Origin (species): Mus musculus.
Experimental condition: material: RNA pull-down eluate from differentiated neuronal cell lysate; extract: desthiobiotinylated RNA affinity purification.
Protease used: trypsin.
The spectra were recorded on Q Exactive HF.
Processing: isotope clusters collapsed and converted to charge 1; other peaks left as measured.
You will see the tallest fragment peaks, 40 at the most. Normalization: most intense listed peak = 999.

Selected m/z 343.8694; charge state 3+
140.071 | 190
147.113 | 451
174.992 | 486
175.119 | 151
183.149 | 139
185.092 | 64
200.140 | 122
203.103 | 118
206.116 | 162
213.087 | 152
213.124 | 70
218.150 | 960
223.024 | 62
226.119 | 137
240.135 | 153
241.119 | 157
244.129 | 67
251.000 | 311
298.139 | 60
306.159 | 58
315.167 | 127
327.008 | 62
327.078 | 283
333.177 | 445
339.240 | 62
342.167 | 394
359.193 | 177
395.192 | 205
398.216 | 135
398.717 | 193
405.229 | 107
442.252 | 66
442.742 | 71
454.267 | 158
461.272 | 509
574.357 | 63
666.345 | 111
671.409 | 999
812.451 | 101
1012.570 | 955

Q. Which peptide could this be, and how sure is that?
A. KETPLKDAK - very high

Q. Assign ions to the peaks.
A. y1 147.113, y2 218.150, y3 333.177, y4 461.272, y5 574.357, y6 671.409, b3 359.193, b7 812.451, b8²⁺ 442.252, y2-H2O 200.140, y3-H2O 315.167, y8-NH3²⁺ 442.742, b2-H2O 240.135, b2-NH3 241.119, b3-NH3 342.167, b7-NH3²⁺ 398.216, int. KD 244.129, int. PLK 339.240, int. PLKD 454.267

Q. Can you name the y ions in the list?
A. y1, y2, y3, y4, y5 and y6.

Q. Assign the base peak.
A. m/z 671.409 corresponds to y6, i.e. the last 6 residues (PLKDAK), charge 1+.